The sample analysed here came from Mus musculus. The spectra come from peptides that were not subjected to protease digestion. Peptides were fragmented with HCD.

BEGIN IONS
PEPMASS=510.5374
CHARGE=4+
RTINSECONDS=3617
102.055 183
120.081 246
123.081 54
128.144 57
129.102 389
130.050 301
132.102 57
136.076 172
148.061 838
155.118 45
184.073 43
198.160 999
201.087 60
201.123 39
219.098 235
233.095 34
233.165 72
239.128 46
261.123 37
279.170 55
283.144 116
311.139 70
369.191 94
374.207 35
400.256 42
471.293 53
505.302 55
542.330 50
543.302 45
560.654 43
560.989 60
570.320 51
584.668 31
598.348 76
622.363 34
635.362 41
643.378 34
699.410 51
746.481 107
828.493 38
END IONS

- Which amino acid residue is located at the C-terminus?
  Glutamate [E].

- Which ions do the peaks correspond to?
  148.061 -> y1+ +E, 219.098 -> y2+ +A, 400.256 -> b4+, 471.293 -> b5+ +A, 542.330 -> b6+ +A, 643.378 -> b7+ +T, 828.493 -> b9+ +GK, 543.302 -> b11++ +QE, 635.362 -> b13++ +LA, 699.410 -> b14++ +K, 130.050 -> y1-H2O+, 201.087 -> y2-H2O+, 201.123 -> internal SL, 283.144 -> internal YF-CO, 311.139 -> internal YF, 102.055 -> Imm-E, 120.081 -> Imm-F, 136.076 -> Imm-Y

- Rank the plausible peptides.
  KSLAAATGKQELAKYFLAE (very high, 99%)

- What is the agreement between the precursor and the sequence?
  Against the calculated m/z of 510.5347, the error is +5.2 ppm.

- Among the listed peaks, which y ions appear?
  y1 and y2.

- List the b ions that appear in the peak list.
  b4, b5, b6, b7, b9, b11, b13 and b14.